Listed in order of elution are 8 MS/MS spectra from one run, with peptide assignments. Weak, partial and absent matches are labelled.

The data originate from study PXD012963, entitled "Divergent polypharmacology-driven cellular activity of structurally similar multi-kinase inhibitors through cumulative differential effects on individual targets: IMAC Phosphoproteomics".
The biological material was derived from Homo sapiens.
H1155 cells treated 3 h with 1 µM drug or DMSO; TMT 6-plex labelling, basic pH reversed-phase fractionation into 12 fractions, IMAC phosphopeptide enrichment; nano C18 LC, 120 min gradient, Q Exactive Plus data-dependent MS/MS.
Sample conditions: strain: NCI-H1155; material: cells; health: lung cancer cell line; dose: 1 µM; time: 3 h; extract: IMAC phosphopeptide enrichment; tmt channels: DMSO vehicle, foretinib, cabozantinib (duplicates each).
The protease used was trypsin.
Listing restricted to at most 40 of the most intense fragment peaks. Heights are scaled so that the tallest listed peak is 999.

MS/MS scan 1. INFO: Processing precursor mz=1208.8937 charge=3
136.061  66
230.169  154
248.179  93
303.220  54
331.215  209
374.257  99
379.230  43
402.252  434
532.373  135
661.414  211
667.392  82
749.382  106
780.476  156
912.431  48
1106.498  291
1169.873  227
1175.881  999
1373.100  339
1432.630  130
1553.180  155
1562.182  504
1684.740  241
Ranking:
1. (+229.16)-TAPPALPTGYDS(+79.97)EEEEESRPMSYDEK(+229.16)R via the M+2 peak: uncertain
2. (+229.16)-TAPPALPTGYDSEEEEES(+79.97)RPMSYDEK(+229.16)R via the M+2 peak: outside chance
Same sequence; the site is what is uncertain.
Fragment ions, taking the likeliest candidate:
532.37	y2
661.41	y3
749.38	y10²⁺
331.22	b1
402.25	b2
667.39	b5
780.48	b6
1106.50	y16-H3PO4²⁺
1373.10	y21-H3PO4²⁺
1432.63	b24-H3PO4²⁺
303.22	a1
374.26	a2
379.23	PPAL internal
230.17	tag ion

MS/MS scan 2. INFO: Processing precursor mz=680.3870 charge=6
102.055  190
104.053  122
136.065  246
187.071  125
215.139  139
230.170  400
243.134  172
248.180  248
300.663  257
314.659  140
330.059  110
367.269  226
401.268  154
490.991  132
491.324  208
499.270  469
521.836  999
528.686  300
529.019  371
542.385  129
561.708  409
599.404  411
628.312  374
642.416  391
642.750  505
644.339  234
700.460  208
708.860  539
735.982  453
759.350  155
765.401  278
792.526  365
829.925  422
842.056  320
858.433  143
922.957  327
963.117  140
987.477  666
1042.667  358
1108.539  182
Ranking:
1. (+229.16)-AM(+15.99)DEMNGK(+229.16)EIEGEEIEIVLAK(+229.16)PPDK(+229.16)K(+229.16) via the M+2 peak: outside chance
2. (+229.16)-AMDEM(+15.99)NGK(+229.16)EIEGEEIEIVLAK(+229.16)PPDK(+229.16)K(+229.16) via the M+2 peak: outside chance
3. (+229.16)-AM(+15.99)DEMN(+0.98)GK(+229.16)EIEGEEIEIVLAK(+229.16)PPDK(+229.16)K(+229.16) via the M+1 peak: outside chance
Fragment ions, taking the likeliest candidate:
367.27	y2²⁺
1042.67	y5
521.84	y5²⁺
700.46	y6²⁺
735.98	y7²⁺
490.99	y7³⁺
792.53	y8²⁺
528.69	y8³⁺
842.06	y9²⁺
561.71	y9³⁺
599.40	y10³⁺
963.12	y11²⁺
642.42	y11³⁺
499.27	b3-CH4SO
628.31	b4-CH4SO
759.35	b5-CH4SO
187.07	EG internal
215.14	EI-CO internal
243.13	EI internal
542.39	LAK(+229.16) internal
102.06	Imm-E
104.05	Imm-M
230.17	tag ion
491.32	y7³⁺ 13C
529.02	y8³⁺ 13C
642.75	y11³⁺ 13C

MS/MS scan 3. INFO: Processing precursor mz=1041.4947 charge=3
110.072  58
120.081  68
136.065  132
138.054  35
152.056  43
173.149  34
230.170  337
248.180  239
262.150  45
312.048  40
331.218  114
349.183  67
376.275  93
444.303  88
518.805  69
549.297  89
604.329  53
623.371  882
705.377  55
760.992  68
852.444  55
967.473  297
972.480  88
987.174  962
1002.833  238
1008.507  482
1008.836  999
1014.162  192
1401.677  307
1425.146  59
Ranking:
1. (+229.16)-TIC(+57.02)TFDSSGFESM(+15.99)S(+79.97)PIK(+229.16)ETVSSR via the M+2 peak: uncertain
2. (+229.16)-TIC(+57.02)TFDS(+79.97)SGFESM(+15.99)SPIK(+229.16)ETVSSR via the M+2 peak: outside chance
3. (+229.16)-TIC(+57.02)TFDSS(+79.97)GFESM(+15.99)SPIK(+229.16)ETVSSR via the M+2 peak: outside chance
4. (+229.16)-TIC(+57.02)TFDSSGFES(+79.97)M(+15.99)SPIK(+229.16)ETVSSR via the M+2 peak: outside chance
Same sequence; the site is what is uncertain.
Fragment ions, taking the likeliest candidate:
262.15	y2
349.18	y3
549.30	y5
623.37	y9²⁺
331.22	b1
444.30	b2
604.33	b3
705.38	b4
852.44	b5
967.47	b6
120.08	Imm-F
230.17	tag ion

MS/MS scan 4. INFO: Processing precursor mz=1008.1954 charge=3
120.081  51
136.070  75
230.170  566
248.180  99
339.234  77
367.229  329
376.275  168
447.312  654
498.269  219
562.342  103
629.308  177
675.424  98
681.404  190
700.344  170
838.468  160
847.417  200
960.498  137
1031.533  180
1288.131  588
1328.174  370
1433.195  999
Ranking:
1. (+229.16)-HMMAFIEQEANEK(+229.16)AEEIDAK(+229.16) via the M+1 peak: secure
Fragment ions:
376.28	y1
447.31	y2
562.34	y3
675.42	y4
681.40	y8²⁺
838.47	y11²⁺
1031.53	y14²⁺
1328.17	y19²⁺
367.23	b1
498.27	b2
629.31	b3
700.34	b4
847.42	b5
960.50	b6
1288.13	b18²⁺
339.23	a1
120.08	Imm-F
230.17	tag ion

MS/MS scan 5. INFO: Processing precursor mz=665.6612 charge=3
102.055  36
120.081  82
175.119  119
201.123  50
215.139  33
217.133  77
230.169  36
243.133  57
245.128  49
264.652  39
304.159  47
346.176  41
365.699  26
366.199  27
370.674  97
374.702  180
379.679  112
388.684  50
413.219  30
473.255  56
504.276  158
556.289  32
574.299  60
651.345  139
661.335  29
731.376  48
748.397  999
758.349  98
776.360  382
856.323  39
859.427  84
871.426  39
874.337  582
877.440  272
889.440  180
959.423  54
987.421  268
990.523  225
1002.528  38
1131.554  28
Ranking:
1. (+229.16)-GNSC(+57.02)GAIHPDIAHMER via the M+1 peak: uncertain
Fragment ions:
175.12	y1
304.16	y2
871.43	y7
776.36	b6
889.44	b7
758.35	b6-H2O
102.06	Imm-E
230.17	tag ion

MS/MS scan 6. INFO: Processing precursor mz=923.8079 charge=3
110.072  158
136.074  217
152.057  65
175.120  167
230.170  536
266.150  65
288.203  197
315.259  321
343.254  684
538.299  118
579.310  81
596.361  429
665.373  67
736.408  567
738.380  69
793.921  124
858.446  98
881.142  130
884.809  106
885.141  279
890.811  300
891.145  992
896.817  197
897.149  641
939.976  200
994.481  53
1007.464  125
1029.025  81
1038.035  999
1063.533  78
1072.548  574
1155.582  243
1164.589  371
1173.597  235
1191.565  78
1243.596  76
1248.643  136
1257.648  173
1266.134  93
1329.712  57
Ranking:
1. (+229.16)-LPSS(+79.97)PVYEDAASFK(+229.16)AELSYR via the M+1 peak: probable
Fragment ions:
175.12	y1
538.30	y4
738.38	y6
665.37	y9²⁺
736.41	y11²⁺
793.92	y12²⁺
858.45	y13²⁺
939.98	y14²⁺
1038.04	y16²⁺
343.25	b1
1029.03	y16-H2O²⁺
1072.55	y17-H3PO4²⁺
1164.59	y19-H3PO4²⁺
596.36	b4-H3PO4
315.26	a1
890.81	precursor-H3PO4³⁺
136.07	Imm-Y
230.17	tag ion
891.15	precursor-H3PO4³⁺ 13C

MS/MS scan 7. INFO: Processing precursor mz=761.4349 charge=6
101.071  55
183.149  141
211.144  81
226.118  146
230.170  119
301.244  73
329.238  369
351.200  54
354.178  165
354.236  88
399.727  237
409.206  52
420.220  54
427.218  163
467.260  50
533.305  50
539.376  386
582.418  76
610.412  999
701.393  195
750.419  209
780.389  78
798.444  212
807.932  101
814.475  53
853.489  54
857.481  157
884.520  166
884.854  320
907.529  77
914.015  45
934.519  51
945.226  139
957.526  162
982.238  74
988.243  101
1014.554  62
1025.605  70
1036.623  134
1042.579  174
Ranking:
1. (+229.16)-VPLAPITDPQQLQLS(+79.97)PLK(+229.16)GLSLVDK(+229.16)ENTPPALSGTR via the M+2 peak: favoured
Fragment ions:
420.22	y4
533.31	y5
701.39	y7
351.20	y7²⁺
798.44	y8
399.73	y8²⁺
750.42	y12²⁺
807.93	y13²⁺
914.02	y15²⁺
957.53	y16²⁺
1042.58	y18²⁺
814.48	y19³⁺
884.52	y21³⁺
329.24	b1
539.38	b3
610.41	b4
1036.62	b8
301.24	a1
582.42	a4
183.15	PL-CO internal
211.14	PL internal
226.12	PQ internal
354.18	PQQ internal
427.22	PITD internal
467.26	PQQL internal
101.07	Imm-Q
230.17	tag ion
884.85	y21³⁺ 13C

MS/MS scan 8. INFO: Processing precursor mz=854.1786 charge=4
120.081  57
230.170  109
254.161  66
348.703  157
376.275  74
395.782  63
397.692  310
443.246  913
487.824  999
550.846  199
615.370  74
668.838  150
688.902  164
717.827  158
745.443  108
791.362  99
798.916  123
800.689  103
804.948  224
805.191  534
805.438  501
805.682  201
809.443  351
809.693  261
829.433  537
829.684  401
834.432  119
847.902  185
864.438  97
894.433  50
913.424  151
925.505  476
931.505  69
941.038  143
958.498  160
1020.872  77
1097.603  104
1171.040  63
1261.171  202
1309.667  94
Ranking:
1. (+229.16)-SGS(+79.97)PRPTEPTDFLMLFEGS(+79.97)PSGK(+229.16)K(+229.16) via the M+1 peak: probable
2. (+229.16)-S(+79.97)GSPRPTEPTDFLMLFEGS(+79.97)PSGK(+229.16)K(+229.16) via the M+1 peak: outside chance
Same sequence; the site is what is uncertain.
Fragment ions, taking the likeliest candidate:
376.28	y1
395.78	y3²⁺
487.82	y5²⁺
397.69	b5²⁺
717.83	b11²⁺
791.36	b12²⁺
847.90	b13²⁺
913.42	b14²⁺
550.85	y7-H3PO4²⁺
615.37	y8-H3PO4²⁺
688.90	y9-H3PO4²⁺
745.44	y10-H3PO4²⁺
941.04	y13-H3PO4²⁺
1097.60	y16-H3PO4²⁺
1261.17	y19-H3PO4²⁺
348.70	b5-H3PO4²⁺
668.84	b11-H3PO4²⁺
798.92	b13-H3PO4²⁺
864.44	b14-H3PO4²⁺
1171.04	b19-H3PO4²⁺
829.43	precursor-H3PO4⁴⁺
254.16	PR internal
120.08	Imm-F
230.17	tag ion
829.68	precursor-H3PO4⁴⁺ 13C